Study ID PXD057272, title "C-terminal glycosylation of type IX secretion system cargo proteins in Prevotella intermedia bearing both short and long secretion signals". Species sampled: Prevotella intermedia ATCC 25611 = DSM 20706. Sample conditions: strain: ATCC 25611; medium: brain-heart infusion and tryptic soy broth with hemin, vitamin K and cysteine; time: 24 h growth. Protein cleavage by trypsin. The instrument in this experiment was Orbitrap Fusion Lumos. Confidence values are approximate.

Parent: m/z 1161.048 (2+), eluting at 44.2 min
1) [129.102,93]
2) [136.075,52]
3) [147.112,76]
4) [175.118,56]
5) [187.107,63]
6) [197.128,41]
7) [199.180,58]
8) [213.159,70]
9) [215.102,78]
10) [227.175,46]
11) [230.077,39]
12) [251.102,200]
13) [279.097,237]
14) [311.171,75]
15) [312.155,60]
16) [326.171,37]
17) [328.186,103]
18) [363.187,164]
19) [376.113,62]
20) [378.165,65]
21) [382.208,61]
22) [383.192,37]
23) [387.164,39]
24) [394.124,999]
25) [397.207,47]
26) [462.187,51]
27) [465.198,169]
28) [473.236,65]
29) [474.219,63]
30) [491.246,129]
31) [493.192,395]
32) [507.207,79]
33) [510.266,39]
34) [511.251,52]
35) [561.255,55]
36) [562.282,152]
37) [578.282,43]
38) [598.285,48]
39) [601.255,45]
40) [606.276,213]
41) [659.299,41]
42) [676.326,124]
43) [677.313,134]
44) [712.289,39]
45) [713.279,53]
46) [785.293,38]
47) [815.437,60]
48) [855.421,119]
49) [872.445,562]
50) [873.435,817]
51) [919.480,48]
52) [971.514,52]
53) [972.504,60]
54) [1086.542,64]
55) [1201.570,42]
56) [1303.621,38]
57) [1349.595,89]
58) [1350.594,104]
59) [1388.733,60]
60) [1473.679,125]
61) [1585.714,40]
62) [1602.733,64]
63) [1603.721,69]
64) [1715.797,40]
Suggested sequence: DYDVLIEGNTDN[+0.9840]VPVNAQSEK
Posterior probability: 75%
Competing matches: DYDVLIEGNTDNVPVN[+0.9840]AQSEK 10%; something else 15%
Interpreted peaks, taking the likeliest candidate:
147.112: y1
363.187: y3
491.246: y4
562.282: y5
676.326: y6
872.445: y8
971.514: y9
1086.542: y10
1201.570: y11
1473.679: y14
1602.733: y15
1715.797: y16
279.097: b2
394.124: b3
493.192: b4
606.276: b5
129.102: y1-H2O
473.236: y4-H2O
474.219: y4-NH3
659.299: y6-NH3
855.421: y8-NH3
376.113: b3-H2O
251.102: a2
465.198: a4
578.282: a5
187.107: internal-DV-CO
197.128: internal-VP
199.180: internal-LI-CO
213.159: internal-VL
215.102: internal-DV
227.175: internal-LI
311.171: internal-PVN
312.155: internal-N[+0.9840]VP
328.186: internal-DVL
378.165: internal-YDV
382.208: internal-PVNA
510.266: internal-PVNAQ
136.075: imm. Y